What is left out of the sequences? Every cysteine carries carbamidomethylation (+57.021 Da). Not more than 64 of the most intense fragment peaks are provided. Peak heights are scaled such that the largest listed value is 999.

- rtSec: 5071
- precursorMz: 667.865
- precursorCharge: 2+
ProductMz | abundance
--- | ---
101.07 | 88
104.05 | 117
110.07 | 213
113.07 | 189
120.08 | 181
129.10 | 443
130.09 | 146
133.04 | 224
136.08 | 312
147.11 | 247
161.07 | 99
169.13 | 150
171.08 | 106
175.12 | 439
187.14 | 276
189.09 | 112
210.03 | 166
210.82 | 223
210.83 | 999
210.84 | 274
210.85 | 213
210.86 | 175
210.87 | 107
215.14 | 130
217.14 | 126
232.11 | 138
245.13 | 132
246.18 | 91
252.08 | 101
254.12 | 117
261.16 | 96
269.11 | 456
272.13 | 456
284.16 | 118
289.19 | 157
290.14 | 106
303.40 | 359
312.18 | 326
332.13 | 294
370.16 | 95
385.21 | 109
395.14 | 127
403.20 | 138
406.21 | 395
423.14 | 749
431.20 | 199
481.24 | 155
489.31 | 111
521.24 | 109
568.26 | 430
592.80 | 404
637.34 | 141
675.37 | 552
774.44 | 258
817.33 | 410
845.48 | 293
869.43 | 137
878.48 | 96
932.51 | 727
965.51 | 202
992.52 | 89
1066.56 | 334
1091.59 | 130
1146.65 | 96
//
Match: TSTISAVGESIAAK (99%)
Calculated monoisotopic mass: 1333.7089 Da
Backbone bonds with an ion: 9 of 13
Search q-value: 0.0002
Taxon: Drosophila melanogaster
Peak labels:
* 932.51 = y10
* 675.37 = y7
* 272.13 = b3-H2O
* 129.10 = y1-H2O
* 845.48 = y9
* 774.44 = y8
* 147.11 = y1
* 289.19 = y3
* 130.09 = y1-NH3
* 189.09 = b2
* 489.31 = y5
* 385.21 = b4-H2O
* 290.14 = b3
* 171.08 = b2-H2O
* 1146.65 = y12

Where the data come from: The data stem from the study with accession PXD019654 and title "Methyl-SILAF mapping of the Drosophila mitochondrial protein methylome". This one is from Drosophila melanogaster. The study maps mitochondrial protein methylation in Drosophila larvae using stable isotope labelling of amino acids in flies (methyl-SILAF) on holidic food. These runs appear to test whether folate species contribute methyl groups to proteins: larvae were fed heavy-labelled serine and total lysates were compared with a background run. The sample was digested using trypsin. Fragmentation method: HCD.